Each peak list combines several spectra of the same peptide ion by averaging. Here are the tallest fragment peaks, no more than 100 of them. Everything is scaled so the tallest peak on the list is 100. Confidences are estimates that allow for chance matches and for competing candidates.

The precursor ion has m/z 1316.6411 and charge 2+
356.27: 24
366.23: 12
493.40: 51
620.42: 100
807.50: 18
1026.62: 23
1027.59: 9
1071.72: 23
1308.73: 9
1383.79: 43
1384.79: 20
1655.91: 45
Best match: LNQEPPQAVSGQGFGFGAQVGSGAGSGK - low
Peak annotations: 356.27 (b3); 620.42 (y8); 807.50 (b7); 1383.79 (y16); 1384.79 (y16 isotope); 1655.91 (y19)

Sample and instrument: The sample is from Zea mays. Note that fragmentation was by HCD. Fragment m/z values are accurate only to about 0.5.